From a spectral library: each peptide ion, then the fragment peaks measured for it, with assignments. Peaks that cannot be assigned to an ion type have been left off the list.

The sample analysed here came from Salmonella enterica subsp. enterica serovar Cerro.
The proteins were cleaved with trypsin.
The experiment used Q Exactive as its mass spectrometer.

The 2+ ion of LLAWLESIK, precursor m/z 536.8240
86.0970 100 imm(L/I)
129.1022 5 y1-H2O
130.0861 2 y1-NH3
147.1128 8 y1
157.1337 1 int(LA-CO)
159.0912 8 imm(W)
185.1279 1 int(LA)
199.1805 60 a2
227.1754 29 b2
230.1287 2 y4-NH3²⁺
243.1340 3 int(LE)
258.1237 13 int(AW)
260.1967 2 y2
272.1766 1 int(WL-CO)
298.2127 2 b3
300.1692 1 int(WL)
312.1553 2 int(LES-H2O)
330.1646 4 int(LES)
347.2286 11 y3
371.2077 4 int(LAW)
429.2135 2 int(WLE)
458.2596 1 y4-H2O
476.2708 6 y4
500.2530 1 int(AWLE)
589.3548 13 y5
775.4324 8 y6
Match probability: 0.99

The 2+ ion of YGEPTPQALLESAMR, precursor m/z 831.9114
136.0756 19 imm(Y)
171.1126 18 int(PT-CO)
175.1190 8 y1
181.0966 10 int(PT-H2O)
187.0714 2 int(GE)
193.0975 3 a2
198.1237 2 int(PQ-CO)
199.1072 15 int(PT)
209.0913 5 int(EP-H2O)
221.0916 29 b2
226.1179 22 int(PQ)
227.1026 7 int(EP)
284.1236 2 int(GEP)
297.1554 13 int(PQA)
306.1595 3 y2
309.1545 2 int(TPQ-H2O)
322.1384 3 a3
327.1647 2 int(TPQ)
350.1328 18 b3
410.2392 6 int(PQAL)
424.2181 3 int(PTPQ)
447.1904 2 b4
464.2281 16 y4
500.7624 2 y9-H2O²⁺
520.2410 2 a5
523.3229 2 int(PQALL)
530.2251 5 b5-H2O
548.2329 6 b5
549.7841 9 y10-NH3²⁺
558.2960 61 y10²⁺
593.2700 18 y5
648.3472 2 y12-H2O²⁺
657.3463 5 y12²⁺
706.3547 23 y6
819.4392 30 y7
890.4752 40 y8
1001.5129 2 y9-NH3
1018.5356 14 y9
1115.5856 100 y10
1216.6290 11 y11
1313.6895 32 y12
Match probability: 0.99

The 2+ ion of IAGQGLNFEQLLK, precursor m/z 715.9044
101.0713 42 imm(Q)
120.0808 14 imm(F)
129.0656 29 int(AG)
129.1023 57 y1-H2O
130.0863 23 y1-NH3
143.1178 7 int(GL-CO)
147.1126 54 y1
157.1333 94 a2
171.1125 7 int(GL)
185.1282 100 b2
186.0874 49 int(GQ)
228.1338 5 int(LN)
242.1497 27 b3
243.1090 30 int(GQG)
257.1240 25 int(AGQ)
260.1971 32 y2
262.1176 5 int(NF)
314.1446 12 int(AGQG)
353.1802 15 b4-NH3
370.2093 6 b4
371.1924 6 int(EQL)
373.2796 24 y3
391.1582 5 int(NFE)
399.2348 5 a5
405.1743 14 int(FEQ)
410.2016 10 b5-NH3
427.2307 12 b5
483.3293 6 y4-H2O
501.3427 23 y4
518.2585 5 int(FEQL)
630.3858 28 y5
777.4504 39 y6
891.4935 67 y7
1061.5979 90 y9
1246.6792 39 y11
Match probability: 0.99

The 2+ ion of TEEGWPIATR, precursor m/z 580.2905
84.0449 14 imm(E-H2O)
86.0969 62 imm(L/I)
102.0552 13 imm(E)
157.1332 7 int(IA-CO)
158.0925 7 y1-NH3
159.0774 4 int(EG-CO)
159.0913 22 imm(W)
175.1187 23 y1
183.1491 8 int(PI-CO)
185.1287 4 int(IA)
187.0710 5 int(EG)
203.1024 61 a2
211.1441 6 int(PI)
213.0863 7 b2-H2O
231.0972 46 b2
259.0925 2 int(EE)
276.1668 2 y2
279.1728 3 y5²⁺
282.1803 4 int(PIA)
347.2040 9 y3
360.1406 6 b3
417.1621 5 b4
540.3113 5 y5-NH3
557.3400 100 y5
743.4200 9 y6
800.4394 25 y7
929.4822 26 y8
Match probability: 0.99

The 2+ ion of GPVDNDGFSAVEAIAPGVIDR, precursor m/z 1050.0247
155.0814 19 b2
169.1335 11 int(PV-CO)
175.1190 25 y1
197.1281 5 int(PV)
226.1545 5 a3
230.0770 3 int(DN)
254.1499 11 b3
273.1224 2 y2-NH3
287.0989 2 int(NDG)
290.1466 5 y2
312.1555 8 int(PVD)
325.1866 2 int(APGV)
351.1646 2 b4-H2O
367.2355 2 int(PGVI)
369.1765 13 b4
386.2046 2 y3-NH3
403.2314 6 y3
426.1985 2 int(PVDN)
465.2102 2 b5-H2O
466.1937 5 b5-NH3
482.2590 2 int(PGVID)
483.2205 2 b5
541.2247 5 int(PVDND)
559.3193 5 y5
581.2189 11 b6-NH3
598.2446 11 b6
637.2634 2 b7-H2O
638.2464 9 b7-NH3
639.3447 7 y6-NH3
656.3717 100 y6
709.3960 2 y7-H2O
710.3804 6 y7-NH3
727.4083 72 y7
784.3250 2 b8-H2O
785.3198 5 b8-NH3
840.4918 19 y8
911.5319 37 y9
960.4079 2 b10
1022.5610 6 y10-H2O
1040.5713 47 y10
1139.6372 37 y11
1210.6758 32 y12
1297.7140 57 y13
1444.7845 12 y14
1501.8016 33 y15
1616.8345 13 y16
1730.8920 11 y17
1845.8900 9 y18
1944.9576 3 y19
Match probability: 0.99